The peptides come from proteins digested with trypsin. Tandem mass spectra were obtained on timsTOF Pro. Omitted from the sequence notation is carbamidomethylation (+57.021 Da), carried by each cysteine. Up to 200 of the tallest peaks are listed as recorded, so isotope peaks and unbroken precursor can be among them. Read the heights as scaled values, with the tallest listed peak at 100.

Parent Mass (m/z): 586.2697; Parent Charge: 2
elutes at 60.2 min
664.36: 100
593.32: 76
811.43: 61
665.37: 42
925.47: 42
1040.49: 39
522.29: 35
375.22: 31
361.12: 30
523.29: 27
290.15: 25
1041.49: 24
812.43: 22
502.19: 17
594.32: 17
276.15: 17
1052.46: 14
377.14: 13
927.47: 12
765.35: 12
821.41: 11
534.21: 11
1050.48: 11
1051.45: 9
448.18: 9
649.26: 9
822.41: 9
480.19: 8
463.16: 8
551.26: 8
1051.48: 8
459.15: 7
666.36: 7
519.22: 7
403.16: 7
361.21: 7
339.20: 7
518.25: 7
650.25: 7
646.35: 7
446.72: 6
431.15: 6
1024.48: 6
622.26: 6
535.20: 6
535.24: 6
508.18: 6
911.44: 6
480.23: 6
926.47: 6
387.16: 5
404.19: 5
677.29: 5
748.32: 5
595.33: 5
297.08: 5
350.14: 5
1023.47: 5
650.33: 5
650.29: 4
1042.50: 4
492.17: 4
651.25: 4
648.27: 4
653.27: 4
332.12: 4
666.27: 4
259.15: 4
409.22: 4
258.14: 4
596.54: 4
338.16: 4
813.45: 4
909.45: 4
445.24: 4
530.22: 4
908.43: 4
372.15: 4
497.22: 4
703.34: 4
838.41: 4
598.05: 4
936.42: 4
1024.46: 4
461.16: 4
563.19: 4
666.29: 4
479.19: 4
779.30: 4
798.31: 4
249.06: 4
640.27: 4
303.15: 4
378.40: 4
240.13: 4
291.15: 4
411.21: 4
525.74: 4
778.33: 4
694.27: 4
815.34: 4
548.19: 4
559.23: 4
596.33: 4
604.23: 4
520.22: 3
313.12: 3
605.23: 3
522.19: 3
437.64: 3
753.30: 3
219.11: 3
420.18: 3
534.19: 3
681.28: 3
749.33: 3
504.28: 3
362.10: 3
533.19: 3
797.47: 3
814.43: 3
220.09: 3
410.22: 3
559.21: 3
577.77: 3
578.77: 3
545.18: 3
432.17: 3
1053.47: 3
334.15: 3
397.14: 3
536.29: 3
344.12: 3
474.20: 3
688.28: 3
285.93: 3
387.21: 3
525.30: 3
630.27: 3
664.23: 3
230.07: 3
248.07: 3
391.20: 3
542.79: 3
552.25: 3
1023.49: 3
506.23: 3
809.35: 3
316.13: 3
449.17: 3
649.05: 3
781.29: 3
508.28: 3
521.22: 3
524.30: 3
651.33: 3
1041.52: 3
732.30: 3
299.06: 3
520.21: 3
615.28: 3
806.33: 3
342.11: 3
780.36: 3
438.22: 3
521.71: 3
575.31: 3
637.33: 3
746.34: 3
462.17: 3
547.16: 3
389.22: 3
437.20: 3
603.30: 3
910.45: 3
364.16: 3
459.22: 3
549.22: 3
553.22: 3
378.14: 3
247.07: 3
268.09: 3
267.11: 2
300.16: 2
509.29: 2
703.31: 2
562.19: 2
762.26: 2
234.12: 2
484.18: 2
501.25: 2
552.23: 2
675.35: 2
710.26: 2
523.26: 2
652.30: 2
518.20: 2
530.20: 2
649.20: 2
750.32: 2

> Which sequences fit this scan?
MDNFAAFVEK
Confidence: 0.99

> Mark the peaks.
y6 at 664.36 | y5 at 593.32 | y7 at 811.43 | y6 M+1 at 665.37 | y8 at 925.47 | y9 at 1040.49 | y4 at 522.29 | y3 at 375.22 | b3 at 361.12 | internal FAA at 290.15 | y9 M+1 at 1041.49 | y7 M+1 at 812.43 | y2 at 276.15 | internal DNF at 377.14 | internal DNFA at 448.18 | a4 at 480.19 | b6 at 650.25 | y6-H2O at 646.35 | a6 at 622.26 | b4 at 508.18 | y8 M+1 at 926.47 | internal NFAA at 404.19 | y9-NH3 at 1023.47 | y9 M+2 at 1042.50 | b6 M+1 at 651.25 | y2-H2O at 258.14 | y8-NH3 at 908.43 | b7-H2O at 779.30 | internal FAA M+1 at 291.15 | internal FA at 219.11 | internal DN at 230.07 | y5-H2O at 575.31 | internal DNF M+1 at 378.14 | b5-NH3 at 562.19

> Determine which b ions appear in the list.
b3, b4 and b6.